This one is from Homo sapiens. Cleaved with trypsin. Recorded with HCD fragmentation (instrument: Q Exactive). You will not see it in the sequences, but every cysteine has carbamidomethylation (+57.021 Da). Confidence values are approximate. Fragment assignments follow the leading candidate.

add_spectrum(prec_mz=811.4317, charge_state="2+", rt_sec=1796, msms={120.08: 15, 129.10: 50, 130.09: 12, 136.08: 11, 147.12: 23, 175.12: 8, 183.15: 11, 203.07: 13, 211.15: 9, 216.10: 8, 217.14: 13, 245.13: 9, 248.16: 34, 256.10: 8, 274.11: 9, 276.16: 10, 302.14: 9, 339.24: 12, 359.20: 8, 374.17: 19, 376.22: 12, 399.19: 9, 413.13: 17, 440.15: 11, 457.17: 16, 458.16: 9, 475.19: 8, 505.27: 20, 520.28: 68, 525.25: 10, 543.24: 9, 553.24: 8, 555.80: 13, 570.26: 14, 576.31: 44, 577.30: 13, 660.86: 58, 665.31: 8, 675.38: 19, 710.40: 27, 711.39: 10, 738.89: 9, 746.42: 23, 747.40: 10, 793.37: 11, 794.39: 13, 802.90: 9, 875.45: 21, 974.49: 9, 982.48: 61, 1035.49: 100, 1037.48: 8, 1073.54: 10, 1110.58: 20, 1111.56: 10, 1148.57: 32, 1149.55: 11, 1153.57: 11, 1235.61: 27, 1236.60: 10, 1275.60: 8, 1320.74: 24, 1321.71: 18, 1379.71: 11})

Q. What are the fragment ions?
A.
y1 +K	147.12
y2 +T	248.16
y8	982.48
y9 +K	1110.58
y9(2+)	555.80
y11 +PL	1320.74
y11(2+)	660.86
y12(2+) +V	710.40
b2 +SD	203.07
b3 +V	302.14
b4 +P	399.19
y1-18	129.10
y1-17	130.09
int PLK	339.24
immonium F	120.08

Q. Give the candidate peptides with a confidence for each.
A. SDVPLKTEEFEVTK
ID confidence: confident

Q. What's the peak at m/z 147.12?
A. m/z 147.12, ion y1, the last residue (K), charge 1+.

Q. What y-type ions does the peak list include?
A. y1, y2, y8, y9, y11 and y12.